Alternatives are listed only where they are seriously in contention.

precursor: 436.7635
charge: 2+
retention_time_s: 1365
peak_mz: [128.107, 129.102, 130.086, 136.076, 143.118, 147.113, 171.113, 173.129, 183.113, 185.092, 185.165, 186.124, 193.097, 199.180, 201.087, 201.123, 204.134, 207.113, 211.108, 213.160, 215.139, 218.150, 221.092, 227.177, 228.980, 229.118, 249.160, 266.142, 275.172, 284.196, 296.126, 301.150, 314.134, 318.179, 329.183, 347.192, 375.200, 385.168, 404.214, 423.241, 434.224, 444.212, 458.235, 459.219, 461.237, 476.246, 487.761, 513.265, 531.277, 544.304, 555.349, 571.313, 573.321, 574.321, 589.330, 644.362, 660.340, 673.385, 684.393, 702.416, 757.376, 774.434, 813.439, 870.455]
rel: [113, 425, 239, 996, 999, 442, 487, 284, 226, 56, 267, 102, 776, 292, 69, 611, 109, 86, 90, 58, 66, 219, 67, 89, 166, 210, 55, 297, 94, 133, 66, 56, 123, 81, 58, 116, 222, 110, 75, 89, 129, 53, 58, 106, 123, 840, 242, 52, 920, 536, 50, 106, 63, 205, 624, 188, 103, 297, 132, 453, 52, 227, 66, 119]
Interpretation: AVIITGNGK
Estimated probability: 99%
Mods: none | Bonds covered: 7 of 8 | Stretches of unproven order: A1-V2
Marked peaks: a2 (143.118), y5 (476.246), y6 (589.330), b2 (171.113), y7 (702.416), y1 (147.113), y1-18 (129.102), y1-17 (130.086), y4 (375.200), b3 (284.196), y2 (204.134), y5-17 (459.219), y2-18 (186.124), y3 (318.179), y5-18 (458.235), y3-17 (301.150), b6 (555.349)

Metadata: Recorded for this sample: organism: Metallosphaera javensis and Candidatus Micrarchaeota ARM-1; material: whole cells; treatment: co-culture with symbiont ARM-1. Protein digestion was performed with trypsin. Mass spectrometer: Orbitrap Exploris 480. Fragmentation method: HCD.